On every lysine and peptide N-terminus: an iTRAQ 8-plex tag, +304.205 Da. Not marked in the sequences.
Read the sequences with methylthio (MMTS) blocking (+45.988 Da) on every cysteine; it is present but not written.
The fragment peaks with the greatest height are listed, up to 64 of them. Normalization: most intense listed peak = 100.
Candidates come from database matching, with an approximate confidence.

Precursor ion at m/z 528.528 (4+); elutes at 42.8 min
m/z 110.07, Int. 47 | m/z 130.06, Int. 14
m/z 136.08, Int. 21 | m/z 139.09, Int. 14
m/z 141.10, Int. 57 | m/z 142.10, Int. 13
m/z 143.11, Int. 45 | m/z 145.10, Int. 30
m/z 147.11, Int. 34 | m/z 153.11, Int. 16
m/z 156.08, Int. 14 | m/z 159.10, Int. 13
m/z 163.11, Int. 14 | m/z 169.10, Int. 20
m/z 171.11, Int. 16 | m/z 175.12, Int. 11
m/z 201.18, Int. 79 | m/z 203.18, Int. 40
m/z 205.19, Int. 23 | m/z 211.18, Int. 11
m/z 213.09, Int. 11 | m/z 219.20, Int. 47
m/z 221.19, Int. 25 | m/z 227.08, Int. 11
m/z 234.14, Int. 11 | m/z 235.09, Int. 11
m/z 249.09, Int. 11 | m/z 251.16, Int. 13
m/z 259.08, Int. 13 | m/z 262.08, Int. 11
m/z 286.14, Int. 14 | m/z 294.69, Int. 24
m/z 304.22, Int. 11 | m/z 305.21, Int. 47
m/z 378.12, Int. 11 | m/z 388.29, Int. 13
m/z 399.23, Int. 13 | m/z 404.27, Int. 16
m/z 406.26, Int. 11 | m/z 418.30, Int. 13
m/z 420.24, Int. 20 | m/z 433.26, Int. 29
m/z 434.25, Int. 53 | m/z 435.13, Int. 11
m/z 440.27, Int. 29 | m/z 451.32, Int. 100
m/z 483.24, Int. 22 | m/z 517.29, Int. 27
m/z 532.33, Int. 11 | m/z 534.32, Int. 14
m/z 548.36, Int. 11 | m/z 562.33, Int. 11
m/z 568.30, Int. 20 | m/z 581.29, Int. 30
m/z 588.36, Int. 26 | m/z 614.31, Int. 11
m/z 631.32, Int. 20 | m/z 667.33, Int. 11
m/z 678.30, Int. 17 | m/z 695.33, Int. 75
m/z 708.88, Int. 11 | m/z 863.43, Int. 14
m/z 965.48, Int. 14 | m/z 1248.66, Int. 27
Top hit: EM[Oxidation]NPALGIDCLHK (very high)
PTMs: oxidation on M2; Monoisotopic mass: 2110.0835 Da; Protein match: T-complex protein 1 subunit epsilon (CCT5, P48643); Position in protein: 484-496; Protein's organism: Homo sapiens; Observed mass: 2110.083 Da; Residues the ladder does not order: P4-A5, G7-I8, D9-L11
Identified fragments:
  451.32 y1
  695.33 b3
  434.25 b1
  305.21 tag ion
  110.07 Imm-H
  581.29 b2
  517.29 b2-CH4SO
  1248.66 y8
  294.69 y2 2+
  483.24 y5 2+
  568.30 y7 2+
  678.30 b3-NH3
  965.48 y5
  863.43 b5
  406.26 a1
  708.88 y10 2+
  667.33 a3

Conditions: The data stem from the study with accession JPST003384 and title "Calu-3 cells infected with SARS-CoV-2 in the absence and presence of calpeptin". organism=Homo sapiens. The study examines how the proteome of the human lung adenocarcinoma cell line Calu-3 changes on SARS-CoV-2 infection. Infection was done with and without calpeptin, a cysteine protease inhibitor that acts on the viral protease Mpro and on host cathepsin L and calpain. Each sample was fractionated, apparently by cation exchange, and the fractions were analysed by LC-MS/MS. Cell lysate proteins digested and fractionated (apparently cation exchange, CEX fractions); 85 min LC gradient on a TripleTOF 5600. Sample conditions: strain: Calu-3; material: cells. Protease for the digest: trypsin. The instrument was TripleTOF 5600.